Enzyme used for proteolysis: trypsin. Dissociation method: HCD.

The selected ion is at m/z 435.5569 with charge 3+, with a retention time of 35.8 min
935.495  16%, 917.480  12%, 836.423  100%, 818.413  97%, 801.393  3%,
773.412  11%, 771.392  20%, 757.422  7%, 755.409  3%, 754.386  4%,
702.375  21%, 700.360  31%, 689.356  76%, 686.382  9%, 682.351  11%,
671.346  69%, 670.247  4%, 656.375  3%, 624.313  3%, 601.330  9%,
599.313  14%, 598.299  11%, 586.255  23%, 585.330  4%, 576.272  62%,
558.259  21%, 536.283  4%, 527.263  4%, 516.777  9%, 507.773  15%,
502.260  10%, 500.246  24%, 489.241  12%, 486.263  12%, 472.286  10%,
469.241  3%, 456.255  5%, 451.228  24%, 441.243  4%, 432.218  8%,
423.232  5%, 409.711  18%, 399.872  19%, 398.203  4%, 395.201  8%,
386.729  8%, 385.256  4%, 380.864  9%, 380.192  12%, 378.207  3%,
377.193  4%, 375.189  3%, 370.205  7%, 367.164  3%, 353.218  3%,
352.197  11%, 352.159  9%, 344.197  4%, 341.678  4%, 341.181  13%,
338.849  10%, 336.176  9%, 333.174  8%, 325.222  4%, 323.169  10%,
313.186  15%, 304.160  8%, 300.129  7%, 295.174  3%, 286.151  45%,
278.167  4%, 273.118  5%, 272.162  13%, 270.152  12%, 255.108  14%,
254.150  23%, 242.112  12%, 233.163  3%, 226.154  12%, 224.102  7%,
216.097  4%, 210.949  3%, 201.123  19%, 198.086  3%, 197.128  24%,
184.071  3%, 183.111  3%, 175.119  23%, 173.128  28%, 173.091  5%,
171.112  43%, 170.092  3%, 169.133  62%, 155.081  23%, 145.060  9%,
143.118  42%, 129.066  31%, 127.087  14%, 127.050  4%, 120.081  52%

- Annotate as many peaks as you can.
  175.119 y1 +R, 304.160 y2 +E, 432.218 y3 +Q, 489.241 y4 +G, 576.272 y5 +S, 689.356 y6 +L, 836.423 y7 +F, 935.495 y8 +V, 516.777 y9++ +P, 129.066 b2 +AG, 216.097 b3 +S, 273.118 b4 +G, 469.241 b6 +PV, 286.151 y2-H2O, 558.259 y5-H2O, 671.346 y6-H2O, 336.176 y6-H2O++, 818.413 y7-H2O, 409.711 y7-H2O++, 917.480 y8-H2O, 507.773 y9-H2O++, 536.283 y10-H2O++, 198.086 b3-H2O, 255.108 b4-H2O, 352.159 b5-H2O, 451.228 b6-H2O, 598.299 b7-H2O, 441.243 a6, 127.050 internal GS-H2O, 127.087 internal GP-CO, 145.060 internal GS, 155.081 internal GP, 169.133 internal PV-CO, 173.128 internal LS-CO, 183.111 internal LS-H2O, 197.128 internal PV, 201.123 internal LS, 224.102 internal SGP-H2O, 242.112 internal SGP, 254.150 internal GPV, 341.181 internal SGPV, 344.197 internal PVF, 601.330 internal PVFLSG, 120.081 immonium F

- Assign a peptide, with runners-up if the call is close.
  AGSGPVFLSGQER (confidence 0.99)

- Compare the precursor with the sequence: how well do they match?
  Against the calculated m/z of 435.5580, the error is -2.4 ppm.

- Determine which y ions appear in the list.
  y1, y2, y3, y4, y5, y6, y7, y8 and y9.

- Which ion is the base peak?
  Peak at m/z 836.423, assigned y7: the last 7 residues (FLSGQER), charge 1+.